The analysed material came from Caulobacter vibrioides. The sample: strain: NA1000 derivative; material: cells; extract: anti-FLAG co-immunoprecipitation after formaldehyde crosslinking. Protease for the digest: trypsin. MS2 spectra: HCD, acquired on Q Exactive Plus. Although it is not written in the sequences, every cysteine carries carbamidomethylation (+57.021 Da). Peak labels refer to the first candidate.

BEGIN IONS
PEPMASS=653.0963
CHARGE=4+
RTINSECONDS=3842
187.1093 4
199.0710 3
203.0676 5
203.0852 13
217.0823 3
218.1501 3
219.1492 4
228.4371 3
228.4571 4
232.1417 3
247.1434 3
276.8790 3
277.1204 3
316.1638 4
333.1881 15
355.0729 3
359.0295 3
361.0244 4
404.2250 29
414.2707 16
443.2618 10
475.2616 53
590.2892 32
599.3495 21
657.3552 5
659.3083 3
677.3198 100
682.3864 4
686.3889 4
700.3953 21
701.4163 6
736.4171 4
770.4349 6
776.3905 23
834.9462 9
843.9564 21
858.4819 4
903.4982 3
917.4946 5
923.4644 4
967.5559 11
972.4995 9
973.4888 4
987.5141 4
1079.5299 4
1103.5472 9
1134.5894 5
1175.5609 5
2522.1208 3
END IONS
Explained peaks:
232.1417 y2 +GR
333.1881 y3 +T
404.2250 y4 +A
475.2616 y5 +A
590.2892 y6 +D
677.3198 y7 +S
776.3905 y8 +V
923.4644 y9 +F
443.2618 b4
599.3495 b6 +GV
700.3953 b7 +T
967.5559 b10 +PGL
686.3889 b13++ +KEF
843.9564 b16++ +VSE
917.4946 b17++ +F
316.1638 y3-NH3
659.3083 y7-H2O
682.3864 b7-H2O
770.4349 b15-H2O++
834.9462 b16-H2O++
187.1093 int. VS
199.0710 int. SE-H2O
203.0676 int. SD
217.0823 int. SE
219.1492 int. FV-CO
247.1434 int. FV
277.1204 int. EF
Matches:
* KSQVGVTPGLKEFVSEFVSDAATGR	confident, 99%
Modified residues: none
Precursor mass error: +2.5 ppm
Explained intensity: 77%
Bonds covered: 13 of 24
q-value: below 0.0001
From protein: Phosphate-binding protein (CCNA_01583, A0A0H3C9T4)
Residues: 287-311
Precursor neutral mass: 2608.356 Da
Stretches of unproven order: K1-V4, G5-V6, P8-L10, K11-F13, V14-E16, G24-R25
Probable co-eluting peptide: MAMDSLQDPVAK/2 at m/z 653.31, with b2 203.0852, y2 218.1501, y4 414.2707, y6 657.3552, y9 972.4995, y10 1103.5472